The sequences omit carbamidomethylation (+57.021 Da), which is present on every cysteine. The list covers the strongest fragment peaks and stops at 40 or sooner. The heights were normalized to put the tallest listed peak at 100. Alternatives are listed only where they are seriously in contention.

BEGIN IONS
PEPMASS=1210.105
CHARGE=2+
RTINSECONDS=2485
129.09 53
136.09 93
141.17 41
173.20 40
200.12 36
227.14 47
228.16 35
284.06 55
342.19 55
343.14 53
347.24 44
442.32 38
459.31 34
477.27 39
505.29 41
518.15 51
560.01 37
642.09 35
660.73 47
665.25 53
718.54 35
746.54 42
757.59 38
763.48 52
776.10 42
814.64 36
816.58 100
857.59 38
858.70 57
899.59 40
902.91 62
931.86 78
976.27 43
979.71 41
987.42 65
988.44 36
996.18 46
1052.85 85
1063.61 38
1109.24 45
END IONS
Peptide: LSESYGHFGIQITEPIELEEK
Confidence: weak
Measured neutral mass: 2418.195 Da
Interpreted peaks: immonium Y 136.09, y1-H2O 129.09, y4 518.15, a2 173.20, y7 857.59

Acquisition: The sample is from Buchnera aphidicola str. APS (Acyrthosiphon pisum). The sample: strain: APS (symbiont of Acyrthosiphon pisum); material: Buchnera cells isolated from pea aphids; host: Acyrthosiphon pisum line LSR1, 4th instar. Proteins were cut into peptides with trypsin. Measured on Orbitrap Fusion. Fragment masses are of low resolution, good to about 0.5 m/z.